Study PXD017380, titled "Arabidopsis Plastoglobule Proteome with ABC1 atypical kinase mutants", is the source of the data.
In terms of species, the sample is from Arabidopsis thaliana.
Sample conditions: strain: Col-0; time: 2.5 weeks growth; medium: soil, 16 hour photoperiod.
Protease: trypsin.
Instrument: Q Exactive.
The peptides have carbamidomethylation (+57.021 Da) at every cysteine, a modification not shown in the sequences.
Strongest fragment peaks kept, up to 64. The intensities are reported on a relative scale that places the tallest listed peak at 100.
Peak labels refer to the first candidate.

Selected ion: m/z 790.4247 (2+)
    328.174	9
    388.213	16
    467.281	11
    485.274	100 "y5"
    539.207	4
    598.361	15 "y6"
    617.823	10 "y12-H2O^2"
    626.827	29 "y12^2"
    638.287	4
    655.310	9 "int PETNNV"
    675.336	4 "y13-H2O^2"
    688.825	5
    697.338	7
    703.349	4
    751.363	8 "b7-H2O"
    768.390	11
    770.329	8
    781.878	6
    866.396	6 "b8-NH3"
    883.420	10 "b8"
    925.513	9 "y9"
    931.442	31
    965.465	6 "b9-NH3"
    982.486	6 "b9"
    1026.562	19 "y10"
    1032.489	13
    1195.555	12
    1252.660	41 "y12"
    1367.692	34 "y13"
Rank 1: IVDPETNNVLPPGSK - confident
Calculated mass: 1578.8253 Da
Mass error: +6.0 ppm
Share of listed intensity explained: 68%
Cleavages seen: 7 of 14
Observed mass: 1578.835 Da
Stretches of unproven order: I1-V2, P4-E5, P11-K15